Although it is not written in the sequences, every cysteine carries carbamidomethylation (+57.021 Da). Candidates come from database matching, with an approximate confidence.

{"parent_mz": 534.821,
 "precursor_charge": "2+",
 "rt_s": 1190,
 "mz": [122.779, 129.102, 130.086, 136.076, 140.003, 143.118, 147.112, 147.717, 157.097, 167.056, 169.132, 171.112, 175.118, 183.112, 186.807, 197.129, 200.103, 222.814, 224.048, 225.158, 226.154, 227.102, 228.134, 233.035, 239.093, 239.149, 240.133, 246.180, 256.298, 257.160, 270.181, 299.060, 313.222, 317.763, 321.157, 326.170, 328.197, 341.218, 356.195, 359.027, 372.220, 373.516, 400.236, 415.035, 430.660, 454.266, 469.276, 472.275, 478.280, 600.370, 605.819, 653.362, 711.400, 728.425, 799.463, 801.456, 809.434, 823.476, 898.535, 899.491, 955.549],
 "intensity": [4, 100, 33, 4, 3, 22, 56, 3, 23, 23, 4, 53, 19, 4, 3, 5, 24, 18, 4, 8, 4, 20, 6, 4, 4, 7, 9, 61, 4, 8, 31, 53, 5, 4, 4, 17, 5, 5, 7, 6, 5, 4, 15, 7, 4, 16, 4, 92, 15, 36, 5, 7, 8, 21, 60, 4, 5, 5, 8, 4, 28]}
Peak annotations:
y1-H2O	129.10
y4	472.28
y2	246.18
y7	799.46
y1	147.11
b2	171.11
y5	600.37
y1-NH3	130.09
b3	270.18
y9	955.55
internal-AQ	200.10
internal-GV	157.10
a2	143.12
y6	728.43
internal-PE	227.10
internal-PEV	326.17
y4-H2O	454.27
y9^2	478.28
y7^2	400.24
y6-NH3	711.40
y8	898.54
internal-QK	257.16
internal-GVA	228.13
internal-AQK	328.20
b4	341.22
a4	313.22
b5	469.28
internal-KP	226.15
Likeliest peptide: IGVAQKPEVK
Conf.: 0.99
Chemical formula: C48H85N13O14; Bonds covered: 8 of 9; Protein match: Probable ATP-dependent DNA helicase HFM1 (Hfm1, D3Z4R1); Residues: 1158-1167; Protein's organism: Mus musculus; Residues whose order the peaks leave open: P7-E8

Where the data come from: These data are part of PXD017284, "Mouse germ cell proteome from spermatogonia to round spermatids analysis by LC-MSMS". Sample: Mus musculus. Recorded for this sample: material: male germ cells; fraction: fraction 3. The sample was digested using trypsin. Fragment spectra were generated by HCD and measured on Q Exactive HF.